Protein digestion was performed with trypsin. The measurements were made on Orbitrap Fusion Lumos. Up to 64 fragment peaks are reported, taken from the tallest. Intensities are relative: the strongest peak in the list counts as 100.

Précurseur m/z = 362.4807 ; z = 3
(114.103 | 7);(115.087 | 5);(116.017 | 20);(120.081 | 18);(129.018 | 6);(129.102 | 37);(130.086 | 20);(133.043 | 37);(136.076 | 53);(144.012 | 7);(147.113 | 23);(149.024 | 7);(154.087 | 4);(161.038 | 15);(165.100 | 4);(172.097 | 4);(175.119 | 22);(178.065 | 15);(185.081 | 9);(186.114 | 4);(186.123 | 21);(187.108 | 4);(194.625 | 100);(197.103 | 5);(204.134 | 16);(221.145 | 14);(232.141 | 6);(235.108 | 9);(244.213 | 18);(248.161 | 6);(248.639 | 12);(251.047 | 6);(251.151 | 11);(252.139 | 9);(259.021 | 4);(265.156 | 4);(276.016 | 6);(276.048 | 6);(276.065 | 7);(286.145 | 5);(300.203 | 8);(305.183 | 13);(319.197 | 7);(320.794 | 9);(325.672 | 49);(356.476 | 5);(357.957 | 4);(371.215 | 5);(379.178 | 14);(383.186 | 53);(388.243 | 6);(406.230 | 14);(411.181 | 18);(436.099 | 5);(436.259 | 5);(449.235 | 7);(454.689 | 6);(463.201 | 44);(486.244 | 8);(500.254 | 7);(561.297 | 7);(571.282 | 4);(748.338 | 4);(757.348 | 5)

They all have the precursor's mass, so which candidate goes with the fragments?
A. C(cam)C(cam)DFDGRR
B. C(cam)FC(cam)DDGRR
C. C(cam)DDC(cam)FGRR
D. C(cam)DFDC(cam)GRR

Final answer: A, C(cam)C(cam)DFDGRR.

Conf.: confident, 99%
Marked peaks: 175.119 -> y1 | 388.243 -> y3 | 194.625 -> y3^2 | 252.139 -> y4^2 | 325.672 -> y5^2 | 383.186 -> y6^2 | 463.201 -> y7^2 | 436.099 -> b3 | 371.215 -> y3-NH3 | 186.114 -> y3-NH3^2 | 486.244 -> y4-NH3 | 748.338 -> y6-NH3 | 454.689 -> y7-NH3^2 | 133.043 -> a1 | 356.476 -> precursor-H2O^3 | 276.065 -> internal C(cam)D | 120.081 -> Imm-F